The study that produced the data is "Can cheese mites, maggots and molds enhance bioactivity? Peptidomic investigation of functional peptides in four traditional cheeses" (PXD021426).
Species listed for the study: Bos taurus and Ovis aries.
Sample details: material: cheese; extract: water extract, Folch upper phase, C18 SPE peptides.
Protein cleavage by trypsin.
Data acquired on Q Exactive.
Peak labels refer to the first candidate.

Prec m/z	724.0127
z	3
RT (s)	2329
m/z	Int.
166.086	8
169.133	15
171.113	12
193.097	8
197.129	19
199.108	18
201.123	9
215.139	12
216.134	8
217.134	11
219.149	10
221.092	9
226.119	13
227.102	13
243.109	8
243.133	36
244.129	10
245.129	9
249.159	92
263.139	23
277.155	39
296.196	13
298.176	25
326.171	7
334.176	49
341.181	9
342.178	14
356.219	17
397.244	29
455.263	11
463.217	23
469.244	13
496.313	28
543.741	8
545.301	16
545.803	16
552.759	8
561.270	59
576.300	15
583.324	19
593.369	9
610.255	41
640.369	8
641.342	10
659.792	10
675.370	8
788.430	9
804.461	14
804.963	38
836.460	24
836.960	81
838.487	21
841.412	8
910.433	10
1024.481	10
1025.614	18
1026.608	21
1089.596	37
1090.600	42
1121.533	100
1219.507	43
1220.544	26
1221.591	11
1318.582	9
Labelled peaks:
| m/z | ion |
|---|---|
| 1121.533 | y10-H3PO4 |
| 249.159 | a2 |
| 561.270 | y10-H3PO4 2+ |
| 334.176 | b3 |
| 1219.507 | y10 |
| 610.255 | y10 2+ |
| 277.155 | b2 |
| 463.217 | int GYLE |
| 356.219 | int LEI |
| 1024.481 | y9-H3PO4 |
| 659.792 | y11 2+ |
| 641.342 | y5 |
| 910.433 | y8-H3PO4 |
| 1318.582 | y11 |
| 841.412 | y7 |
| 243.109 | y2 |
Peptide candidates: {"YLGYLEIVPNS[Phospho]AEERLHS": "95%"}
Mass error: +0.9 ppm
Matched intensity: 39%
Observed mass: 2169.016 Da
Termini: one end was not made by the enzyme
Order not fixed by the main ion series: Y1-L2, Y4-I7, P9-S11, A12-E13, E14-L16, H17-S18